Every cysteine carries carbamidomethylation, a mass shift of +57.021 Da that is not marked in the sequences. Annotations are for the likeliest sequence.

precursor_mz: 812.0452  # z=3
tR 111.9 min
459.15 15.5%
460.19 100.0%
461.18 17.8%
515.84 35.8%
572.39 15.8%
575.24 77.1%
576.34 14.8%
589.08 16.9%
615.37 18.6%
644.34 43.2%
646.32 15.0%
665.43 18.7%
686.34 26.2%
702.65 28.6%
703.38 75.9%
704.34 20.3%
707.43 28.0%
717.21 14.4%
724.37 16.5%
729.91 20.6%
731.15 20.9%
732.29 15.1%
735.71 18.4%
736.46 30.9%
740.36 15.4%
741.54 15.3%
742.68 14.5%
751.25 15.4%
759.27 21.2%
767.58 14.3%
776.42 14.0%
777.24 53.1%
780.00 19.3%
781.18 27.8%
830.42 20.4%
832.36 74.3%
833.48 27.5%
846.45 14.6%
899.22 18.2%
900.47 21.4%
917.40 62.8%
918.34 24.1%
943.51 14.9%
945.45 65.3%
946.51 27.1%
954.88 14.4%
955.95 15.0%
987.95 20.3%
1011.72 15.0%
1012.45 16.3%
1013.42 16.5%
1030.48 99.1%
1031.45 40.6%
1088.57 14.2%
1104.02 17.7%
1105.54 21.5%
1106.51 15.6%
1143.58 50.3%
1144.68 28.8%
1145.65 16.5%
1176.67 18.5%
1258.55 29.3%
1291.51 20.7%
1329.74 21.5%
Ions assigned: nothing assigned
Hits: unknown

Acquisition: Sample from Arabidopsis thaliana. Two-week-old whole seedlings; GFP-Trap_A co-immunoprecipitation; short SDS-PAGE clean-up, 1 cm gel lane excised, trypsin digest; LC-MS/MS on LTQ Orbitrap Velos; Proteome Discoverer 1.4 SEQUEST search. Experimental condition: strain: Col-0; material: whole seedlings; genotype: overexpression of GFP-ΔMRF7 (lacking DUF593); treatment: GFP-Trap pull-down; time: 2 weeks; medium: half-strength MS agar; extract: GFP-Trap co-immunoprecipitate, in-gel trypsin digest. The digesting enzyme was trypsin. The spectra come from LTQ Orbitrap Velos, and fragmentation was by CID. Fragments were measured at unit resolution, so match them within 0.5 m/z.